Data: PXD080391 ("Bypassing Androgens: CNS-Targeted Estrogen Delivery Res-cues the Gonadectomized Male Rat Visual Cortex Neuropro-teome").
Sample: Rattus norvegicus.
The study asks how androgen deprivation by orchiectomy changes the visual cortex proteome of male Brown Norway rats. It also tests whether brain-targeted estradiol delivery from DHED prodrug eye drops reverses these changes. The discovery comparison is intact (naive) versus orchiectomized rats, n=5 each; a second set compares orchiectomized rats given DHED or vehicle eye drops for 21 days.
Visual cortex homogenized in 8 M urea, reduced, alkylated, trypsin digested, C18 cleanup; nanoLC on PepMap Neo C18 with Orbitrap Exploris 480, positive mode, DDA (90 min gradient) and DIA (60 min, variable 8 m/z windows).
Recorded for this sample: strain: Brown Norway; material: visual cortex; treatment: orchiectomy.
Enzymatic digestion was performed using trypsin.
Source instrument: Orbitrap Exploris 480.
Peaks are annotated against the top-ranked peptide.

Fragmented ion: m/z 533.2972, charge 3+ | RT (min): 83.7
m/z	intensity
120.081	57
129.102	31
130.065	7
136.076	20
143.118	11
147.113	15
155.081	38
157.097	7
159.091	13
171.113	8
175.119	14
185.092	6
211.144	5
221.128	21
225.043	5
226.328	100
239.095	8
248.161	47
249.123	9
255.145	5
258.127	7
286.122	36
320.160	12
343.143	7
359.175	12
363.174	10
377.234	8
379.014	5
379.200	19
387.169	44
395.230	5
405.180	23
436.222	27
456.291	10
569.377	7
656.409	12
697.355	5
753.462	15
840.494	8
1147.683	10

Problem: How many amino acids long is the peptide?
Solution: 15 residues long.

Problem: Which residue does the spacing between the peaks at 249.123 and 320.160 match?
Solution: A gap of 71.037 fits alanine (A), residue mass 71.037.

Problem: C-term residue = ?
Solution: R, arginine.

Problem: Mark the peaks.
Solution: y1 +R = 175.12; y4 +IAP = 456.29; y5 +L = 569.38; y6 +S = 656.41; y7 +P = 753.46; y7++ = 377.23; y8 +S = 840.49; y11 +PPL = 1147.68; b2 +TF = 249.12; b3 +A = 320.16; y2-NH3 = 255.15; a2 = 221.13; internal-PPLS = 395.23; imm. F = 120.08

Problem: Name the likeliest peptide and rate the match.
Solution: TFAMPPLSPSLIAPR
Confidence: firm

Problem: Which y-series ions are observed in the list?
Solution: y1, y4, y5, y6, y7, y8 and y11.

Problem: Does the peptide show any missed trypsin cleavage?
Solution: None present.

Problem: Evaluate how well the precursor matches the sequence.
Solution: Calculated m/z: 533.2972; error: 0.0 ppm.